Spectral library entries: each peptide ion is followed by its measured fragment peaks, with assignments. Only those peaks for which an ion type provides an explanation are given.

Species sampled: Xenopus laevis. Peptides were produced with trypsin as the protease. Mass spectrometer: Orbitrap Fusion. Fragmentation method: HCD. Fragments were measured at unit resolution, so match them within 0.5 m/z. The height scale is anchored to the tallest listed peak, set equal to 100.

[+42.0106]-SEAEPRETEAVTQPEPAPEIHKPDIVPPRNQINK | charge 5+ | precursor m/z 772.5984
1. 129.1|13.5 "y(1)-H2O+"
2. 147.1|8.5 "y(1)+"
3. 241.1|9.3 "b(2)-H2O+"
4. 330.1|20.6 "b(3)+"
5. 459.1|11.9 "b(4)+"
6. 483.9|16.6 "y(8)++"
7. 536.5|9.3 "b(9)++"
8. 666.0|63.5 "y(17)+++"
9. 696.0|22.3 "y(12)++"
10. 722.1|100.0 "y(19)+++"
11. 797.3|28.5 "y(21)+++"
12. 828.6|16.5 "y(14)++"
13. 885.2|13.3 "y(15)++"
14. 949.4|8.9 "y(8)-NH3+ or y(16)++"
15. 966.5|24.2 "y(8)+"
16. 998.2|58.2 "y(17)++"
17. 1034.0|7.3 "y(18)++"
18. 1071.4|20.7 "b(9)+"
19. 1072.4|15.6 "b(9)+ iso1"
20. 1082.3|64.4 "y(19)++"
21. 1142.5|43.5 "b(10)+"
22. 1143.5|33.4 "b(10)+ iso1"
23. 1195.3|14.0 "y(21)++"
24. 1241.6|20.4 "b(11)+"
25. 1242.4|19.2 "b(11)+ iso1"
26. 1342.6|7.7 "b(12)+"
27. 1390.8|17.2 "y(12)+"
28. 1470.6|11.2 "b(13)+"
29. 1471.7|9.7 "b(13)+ iso1"
Posterior probability: 99%